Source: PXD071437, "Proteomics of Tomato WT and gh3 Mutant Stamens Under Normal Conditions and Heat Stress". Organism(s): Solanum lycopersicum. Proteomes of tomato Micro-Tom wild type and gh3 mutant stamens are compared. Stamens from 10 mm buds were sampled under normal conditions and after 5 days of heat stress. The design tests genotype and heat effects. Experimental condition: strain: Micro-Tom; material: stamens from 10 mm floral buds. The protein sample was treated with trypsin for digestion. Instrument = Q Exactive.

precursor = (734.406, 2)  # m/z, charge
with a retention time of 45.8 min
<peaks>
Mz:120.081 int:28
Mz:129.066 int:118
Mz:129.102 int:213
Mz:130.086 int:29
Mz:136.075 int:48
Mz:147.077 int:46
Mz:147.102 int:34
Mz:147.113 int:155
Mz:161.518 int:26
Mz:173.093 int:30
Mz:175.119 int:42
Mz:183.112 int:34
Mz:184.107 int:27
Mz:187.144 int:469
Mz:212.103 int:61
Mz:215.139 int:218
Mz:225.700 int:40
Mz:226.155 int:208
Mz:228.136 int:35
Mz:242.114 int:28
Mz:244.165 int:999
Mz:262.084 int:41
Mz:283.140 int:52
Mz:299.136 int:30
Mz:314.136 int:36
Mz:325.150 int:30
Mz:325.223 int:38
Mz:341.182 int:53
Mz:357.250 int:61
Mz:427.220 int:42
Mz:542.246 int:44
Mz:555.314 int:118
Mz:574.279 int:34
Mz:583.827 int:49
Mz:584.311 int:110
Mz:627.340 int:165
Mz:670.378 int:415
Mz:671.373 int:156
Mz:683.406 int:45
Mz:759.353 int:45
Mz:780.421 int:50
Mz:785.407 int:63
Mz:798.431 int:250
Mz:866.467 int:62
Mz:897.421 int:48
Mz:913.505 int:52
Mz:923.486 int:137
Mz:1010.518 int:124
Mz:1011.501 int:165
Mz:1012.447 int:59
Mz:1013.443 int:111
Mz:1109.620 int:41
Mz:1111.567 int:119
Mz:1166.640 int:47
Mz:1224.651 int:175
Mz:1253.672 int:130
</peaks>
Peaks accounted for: y1 +K (147.113), y2 +P (244.165), y3 +L (357.250), y6 +PSE (670.378), y7 +D (785.407), y8 +K (913.505), y10 +PV (1109.620), y11 +G (1166.640), y11++ (583.827), y12 +S (1253.672), y12++ (627.340), b2 +TL (215.139), b6 (555.314), b7 +K (683.406), b8 +D (798.431), b11 +PSE (1111.567), b12 +L (1224.651), y1-H2O (129.102), y1-NH3 (130.086), y2-H2O (226.155), b4-H2O (341.182), b8-H2O (780.421), a2 (187.144), int(SGP) (242.114), int(PSE) (314.136), int(PVK) (325.223), int(PSEL) (427.220)
Best candidate: TLSGPVKDPSELPK
P(correct): 99%
Modified residues: none
Elemental formula: C65H110N16O22
Calculated mass: 1466.7981 Da
Bonds covered: 9 of 13
Taxon: Solanum lycopersicum
Precursor neutral mass: 1466.797 Da